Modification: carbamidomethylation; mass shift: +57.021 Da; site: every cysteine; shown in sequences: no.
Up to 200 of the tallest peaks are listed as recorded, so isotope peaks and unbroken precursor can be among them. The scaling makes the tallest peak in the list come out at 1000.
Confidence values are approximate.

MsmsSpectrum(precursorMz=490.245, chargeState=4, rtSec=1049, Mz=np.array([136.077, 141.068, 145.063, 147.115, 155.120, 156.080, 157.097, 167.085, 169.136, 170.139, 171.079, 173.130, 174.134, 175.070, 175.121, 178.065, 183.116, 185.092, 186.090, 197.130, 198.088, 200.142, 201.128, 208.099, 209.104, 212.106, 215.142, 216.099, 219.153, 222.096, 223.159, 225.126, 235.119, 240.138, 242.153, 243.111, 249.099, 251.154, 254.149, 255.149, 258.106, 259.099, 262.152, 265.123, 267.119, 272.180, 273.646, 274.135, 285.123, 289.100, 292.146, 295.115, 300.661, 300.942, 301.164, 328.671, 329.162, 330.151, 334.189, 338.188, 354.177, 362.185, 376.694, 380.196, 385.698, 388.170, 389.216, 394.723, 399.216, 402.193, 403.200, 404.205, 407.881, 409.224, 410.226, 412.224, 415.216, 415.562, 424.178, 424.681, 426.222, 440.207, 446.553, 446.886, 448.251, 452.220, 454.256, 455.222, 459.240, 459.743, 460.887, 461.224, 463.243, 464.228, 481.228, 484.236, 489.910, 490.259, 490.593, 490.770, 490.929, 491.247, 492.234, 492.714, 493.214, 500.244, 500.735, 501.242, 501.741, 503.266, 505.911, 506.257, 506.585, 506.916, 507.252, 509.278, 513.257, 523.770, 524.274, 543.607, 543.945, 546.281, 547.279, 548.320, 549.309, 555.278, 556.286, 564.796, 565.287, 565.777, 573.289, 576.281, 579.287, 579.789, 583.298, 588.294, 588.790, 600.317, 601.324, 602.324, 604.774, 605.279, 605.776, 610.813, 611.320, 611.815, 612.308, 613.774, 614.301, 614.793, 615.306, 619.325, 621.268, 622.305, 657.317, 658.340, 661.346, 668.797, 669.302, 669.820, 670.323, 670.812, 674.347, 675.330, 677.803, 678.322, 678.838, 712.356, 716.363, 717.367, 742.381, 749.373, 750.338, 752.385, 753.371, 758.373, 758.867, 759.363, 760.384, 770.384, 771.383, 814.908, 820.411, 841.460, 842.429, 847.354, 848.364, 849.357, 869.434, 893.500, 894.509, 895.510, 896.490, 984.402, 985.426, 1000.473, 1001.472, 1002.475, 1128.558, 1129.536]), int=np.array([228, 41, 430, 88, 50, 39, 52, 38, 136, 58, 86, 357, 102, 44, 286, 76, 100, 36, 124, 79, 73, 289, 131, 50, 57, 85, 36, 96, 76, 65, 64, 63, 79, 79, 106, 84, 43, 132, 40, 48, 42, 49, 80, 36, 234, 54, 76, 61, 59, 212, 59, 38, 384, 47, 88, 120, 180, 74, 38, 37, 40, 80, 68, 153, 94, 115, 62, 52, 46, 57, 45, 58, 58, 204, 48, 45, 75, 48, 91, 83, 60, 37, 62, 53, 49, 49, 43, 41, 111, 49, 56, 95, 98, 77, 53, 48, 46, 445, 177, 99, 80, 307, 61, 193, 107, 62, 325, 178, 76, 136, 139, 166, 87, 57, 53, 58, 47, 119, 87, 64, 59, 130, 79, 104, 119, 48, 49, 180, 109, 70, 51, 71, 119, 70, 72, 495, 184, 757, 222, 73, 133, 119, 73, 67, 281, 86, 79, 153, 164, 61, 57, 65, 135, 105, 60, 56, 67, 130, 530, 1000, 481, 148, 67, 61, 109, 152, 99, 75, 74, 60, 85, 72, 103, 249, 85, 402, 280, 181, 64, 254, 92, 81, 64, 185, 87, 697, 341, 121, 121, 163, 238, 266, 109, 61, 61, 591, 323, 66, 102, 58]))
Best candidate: SGANICQVKPNDQHFSR
Chance of being right: 99%
Molecular formula: C81H128N28O27S
Calculated monoisotopic mass: 1956.9224 Da
Share of listed intensity explained: 25%
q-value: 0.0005
Species: Homo sapiens
Observed mass: 1956.951 Da
Termini: one end was not made by the enzyme
Residues whose order the peaks leave open: S1-G2, C6-V8, N11-D12
Fragment matches: b2 (145.06), y1 (175.12), b3-H2O (198.09), b3 (216.10), internal GAN (243.11), y2 (262.15), y4^2 (273.65), y5-H2O^2 (328.67), y5-NH3^2 (329.16), internal NIC (388.17), y3 (409.22), y3+i (410.23), y7^2 (452.22), y8-NH3^2 (492.23), y8^2 (500.74), y8^2+i (501.24), y8^2+2i (501.74), y12^3 (505.91), y13^3 (543.61), y13^3+i (543.95), y4 (546.28), y9^2 (564.80), b11-H2O^2 (576.28), y5-NH3 (657.32), y11-NH3^2 (669.82), y11-NH3^2+i (670.32), y5 (674.35), y12-H2O^2 (749.37), y12^2 (758.37), y13^2 (814.91), y8 (1000.47), y8+i (1001.47), y8+2i (1002.48), y9 (1128.56)

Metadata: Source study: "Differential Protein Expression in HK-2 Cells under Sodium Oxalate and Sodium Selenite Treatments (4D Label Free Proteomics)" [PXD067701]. Biological source: Homo sapiens. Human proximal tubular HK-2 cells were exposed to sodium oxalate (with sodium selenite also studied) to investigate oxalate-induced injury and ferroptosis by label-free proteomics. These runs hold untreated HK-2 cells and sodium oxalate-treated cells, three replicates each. Conditions of this sample: strain: HK-2; material: cells. Proteins were digested with trypsin. Spectra from Q Exactive, fragmentation method HCD.